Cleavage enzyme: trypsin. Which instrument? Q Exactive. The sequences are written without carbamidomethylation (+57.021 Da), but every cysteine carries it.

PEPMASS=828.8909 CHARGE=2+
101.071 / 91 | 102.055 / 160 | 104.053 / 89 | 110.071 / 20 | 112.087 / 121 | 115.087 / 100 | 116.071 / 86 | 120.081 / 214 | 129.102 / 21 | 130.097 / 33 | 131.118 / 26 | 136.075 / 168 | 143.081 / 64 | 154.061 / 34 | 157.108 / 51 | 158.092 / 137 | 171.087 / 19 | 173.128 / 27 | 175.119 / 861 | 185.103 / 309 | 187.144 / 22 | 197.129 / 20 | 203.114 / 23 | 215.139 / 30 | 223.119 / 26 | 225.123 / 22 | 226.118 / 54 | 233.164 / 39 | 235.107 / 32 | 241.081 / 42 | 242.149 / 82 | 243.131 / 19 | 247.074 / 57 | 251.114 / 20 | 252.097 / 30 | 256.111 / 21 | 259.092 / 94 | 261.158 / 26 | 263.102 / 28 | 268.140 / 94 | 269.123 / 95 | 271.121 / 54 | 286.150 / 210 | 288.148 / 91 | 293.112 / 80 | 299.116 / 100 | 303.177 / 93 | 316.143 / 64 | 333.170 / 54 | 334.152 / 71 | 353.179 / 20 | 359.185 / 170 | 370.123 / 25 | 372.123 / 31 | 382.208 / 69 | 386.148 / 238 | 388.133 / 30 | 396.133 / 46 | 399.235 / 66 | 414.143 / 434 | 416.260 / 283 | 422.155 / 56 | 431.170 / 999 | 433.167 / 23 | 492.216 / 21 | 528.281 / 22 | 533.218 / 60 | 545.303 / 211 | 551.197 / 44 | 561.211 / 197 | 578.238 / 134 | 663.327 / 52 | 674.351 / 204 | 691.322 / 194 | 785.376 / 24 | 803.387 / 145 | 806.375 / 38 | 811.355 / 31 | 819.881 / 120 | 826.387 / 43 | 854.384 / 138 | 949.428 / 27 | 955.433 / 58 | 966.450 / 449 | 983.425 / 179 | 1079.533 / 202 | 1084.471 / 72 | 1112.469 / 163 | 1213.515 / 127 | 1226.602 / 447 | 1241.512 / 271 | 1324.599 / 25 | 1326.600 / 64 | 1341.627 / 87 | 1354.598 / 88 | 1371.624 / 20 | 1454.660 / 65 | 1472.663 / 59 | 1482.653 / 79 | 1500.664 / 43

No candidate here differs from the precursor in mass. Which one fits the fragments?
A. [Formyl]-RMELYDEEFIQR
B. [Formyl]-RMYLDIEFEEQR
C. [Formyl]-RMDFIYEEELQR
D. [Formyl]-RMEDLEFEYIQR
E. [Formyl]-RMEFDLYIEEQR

Which one? C, [Formyl]-RMDFIYEEELQR.

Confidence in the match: 0.90
Annotation: y1 (175.119) | y2 (303.177) | y3 (416.260) | y4 (545.303) | y5 (674.351) | y6 (803.387) | y7 (966.450) | y8 (1079.533) | y9 (1226.602) | y10 (1341.627) | y11 (1472.663) | b1 (185.103) | b2 (316.143) | b3 (431.170) | b4 (578.238) | b5 (691.322) | b6 (854.384) | b7 (983.425) | b7 2+ (492.216) | b8 (1112.469) | b9 (1241.512) | b10 (1354.598) | b11 (1482.653) | y1-NH3 (158.092) | y2-NH3 (286.150) | y3-NH3 (399.235) | y4-NH3 (528.281) | y6-H2O (785.376) | y7-NH3 (949.428) | y10-NH3 (1324.599) | y11-H2O (1454.660) | b2-NH3 (299.116) | b3-NH3 (414.143) | b4-NH3 (561.211) | a1 (157.108) | a2 (288.148) | a5 (663.327) | a6 (826.387) | a7 (955.433) | a8 (1084.471) | a9 (1213.515) | a10 (1326.600) | precursor-H2O 2+ (819.881) | internal-EL-CO (215.139) | internal-EL-H2O (225.123) | internal-FI-CO (233.164) | internal-DF-CO (235.107) | internal-EE-H2O (241.081) | internal-LQ (242.149) | internal-EL (243.131) | internal-MD (247.074) | internal-EE (259.092) | internal-FI (261.158) | internal-DF (263.102) | internal-YE (293.112) | internal-EEE-H2O (370.123) | internal-EEE (388.133) | internal-YEE (422.155) | internal-YEEE (551.197) | immonium Q (101.071) | immonium E (102.055) | immonium M (104.053) | immonium R-NH3 (112.087) | immonium F (120.081) | immonium Y (136.075)